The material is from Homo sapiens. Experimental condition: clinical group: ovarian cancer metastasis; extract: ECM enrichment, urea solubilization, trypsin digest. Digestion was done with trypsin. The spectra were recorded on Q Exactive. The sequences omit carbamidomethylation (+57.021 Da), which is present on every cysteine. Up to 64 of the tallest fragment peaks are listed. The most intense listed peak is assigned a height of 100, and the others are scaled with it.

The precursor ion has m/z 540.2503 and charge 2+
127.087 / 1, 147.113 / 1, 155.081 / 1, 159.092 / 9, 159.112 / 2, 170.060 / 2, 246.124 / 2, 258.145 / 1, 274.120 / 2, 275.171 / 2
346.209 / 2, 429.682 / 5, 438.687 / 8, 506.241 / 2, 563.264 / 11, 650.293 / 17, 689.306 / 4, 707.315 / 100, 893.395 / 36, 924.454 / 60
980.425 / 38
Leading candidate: VSWGSGCAQK, secure, 99%
Mods: only the fixed ones | Formula: C45H70N14O15S | Calculated monoisotopic mass: 1078.4866 Da | Mass error: -0.5 ppm | Share of listed intensity explained: 77% | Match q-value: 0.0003 | Protein match: Serine protease 1 (PRSS1, P00760) | Location: 214-223 | Species: Bos taurus
Fragment annotation: y1 147.113; y2 275.171; y3 346.209; y4 506.241; y5 563.264; y6 650.293; y7 707.315; y8 893.395; y9 980.425; y2-NH3 258.145; y7-H2O 689.306; y8-NH3^2 438.687; a2 159.112; int SW-CO 246.124; int SW 274.120; imm W 159.092